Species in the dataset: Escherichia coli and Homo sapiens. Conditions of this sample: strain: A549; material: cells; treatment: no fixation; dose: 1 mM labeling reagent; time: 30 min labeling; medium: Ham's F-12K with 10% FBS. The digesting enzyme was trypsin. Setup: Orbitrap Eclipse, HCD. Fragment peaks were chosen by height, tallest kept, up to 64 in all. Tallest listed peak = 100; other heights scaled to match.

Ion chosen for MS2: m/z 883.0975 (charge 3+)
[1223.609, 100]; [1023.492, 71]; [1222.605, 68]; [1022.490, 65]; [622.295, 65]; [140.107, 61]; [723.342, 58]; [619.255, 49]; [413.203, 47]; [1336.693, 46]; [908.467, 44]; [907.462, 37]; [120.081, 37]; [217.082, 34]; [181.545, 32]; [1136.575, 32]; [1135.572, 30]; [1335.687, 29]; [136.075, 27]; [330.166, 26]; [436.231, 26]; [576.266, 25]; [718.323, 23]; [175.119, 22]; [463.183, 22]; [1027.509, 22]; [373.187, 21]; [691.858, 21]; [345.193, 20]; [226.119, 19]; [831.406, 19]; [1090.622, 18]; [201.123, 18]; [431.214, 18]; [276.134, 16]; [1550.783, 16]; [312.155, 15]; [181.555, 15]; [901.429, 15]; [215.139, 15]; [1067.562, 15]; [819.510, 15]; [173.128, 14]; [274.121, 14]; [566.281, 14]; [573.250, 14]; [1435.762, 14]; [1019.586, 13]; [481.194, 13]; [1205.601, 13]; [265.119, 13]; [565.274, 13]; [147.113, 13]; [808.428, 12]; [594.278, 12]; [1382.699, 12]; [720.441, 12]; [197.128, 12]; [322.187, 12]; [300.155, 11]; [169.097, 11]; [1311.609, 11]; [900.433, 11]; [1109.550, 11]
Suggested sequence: TDITYPAGFMDVISIDK(cam)TGENFR
Probability correct: 0.90
Also possible: none
PTMs: carbamidomethylation on K17
Theoretical neutral mass: 2646.2636 Da
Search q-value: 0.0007
Protein match: Small ribosomal subunit protein eS4, X isoform (RPS4X, P62701)
Observed mass: 2646.271 Da
Marked peaks:
- y1 +R, 175.119
- y2 +F, 322.187
- y3 +N, 436.231
- y4 +E, 565.274
- y5 +G, 622.295
- y6 +T, 723.342
- y7 +K(cam), 908.467
- y8 +D, 1023.492
- y9 +I, 1136.575
- y10 +S, 1223.609
- y11 +I, 1336.693
- y12 +V, 1435.762
- y13 +D, 1550.783
- y18^2, 1027.509
- b2 +TD, 217.082
- b3 +I, 330.166
- b4 +T, 431.214
- b5 +Y, 594.278
- b12, 1311.609
- y10-18, 1205.601
- b3-18, 312.155
- b4-18, 413.203
- b5-18, 576.266
- a5, 566.281
- int PA, 169.097
- int IS-28, 173.128
- int IT-18, 197.128
- int IS, 201.123
- int IT, 215.139
- int PAG, 226.119
- int TY, 265.119
- int AGF, 276.134
- int PAGF, 373.187
- int PAGFMD, 619.255
- immonium F, 120.081
- immonium Y, 136.075